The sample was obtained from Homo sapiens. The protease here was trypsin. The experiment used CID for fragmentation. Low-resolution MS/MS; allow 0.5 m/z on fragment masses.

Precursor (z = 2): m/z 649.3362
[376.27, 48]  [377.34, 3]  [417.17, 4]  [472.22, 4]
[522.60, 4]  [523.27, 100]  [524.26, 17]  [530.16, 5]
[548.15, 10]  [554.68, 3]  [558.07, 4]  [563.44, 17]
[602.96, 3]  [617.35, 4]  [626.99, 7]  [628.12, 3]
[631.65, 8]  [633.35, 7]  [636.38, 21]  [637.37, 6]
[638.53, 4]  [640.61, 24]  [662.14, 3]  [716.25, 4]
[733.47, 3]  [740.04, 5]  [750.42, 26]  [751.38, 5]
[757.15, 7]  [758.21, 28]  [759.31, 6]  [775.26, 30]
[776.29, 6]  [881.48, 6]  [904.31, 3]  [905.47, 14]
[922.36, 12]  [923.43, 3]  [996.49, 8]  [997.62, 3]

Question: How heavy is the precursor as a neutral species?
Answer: 1296.658 Da, from (m/z − 1.00728) × 2.

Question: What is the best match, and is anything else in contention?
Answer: TAEDMNLFK[+229.1629] (99%)

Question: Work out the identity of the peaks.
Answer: y1 (376.27), y2 (523.27), y3 (636.38), y4 (750.42), y5 (881.48), y6 (996.49), y7^2+ (563.44), b4 (417.17), b5 (548.15), b6 (662.14), b7 (775.26), b8 (922.36), y4-NH3 (733.47), b5-H2O (530.16), b7-NH3 (758.21), b8-H2O (904.31), b8-NH3 (905.47), precursor-H2O^2+ (640.61), y1 M+1 (377.34), y2 M+1 (524.26), y3 M+1 (637.37), y4 M+1 (751.38), b7-NH3 M+1 (759.31), b7 M+1 (776.29), b8 M+1 (923.43), y6 M+1 (997.62)

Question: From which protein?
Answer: Acyl-CoA 6-desaturase (FADS2, O95864), residues 119 to 127.

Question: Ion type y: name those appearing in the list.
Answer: y1, y2, y3, y4, y5, y6 and y7.

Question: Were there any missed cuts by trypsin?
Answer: Missed sites: 0.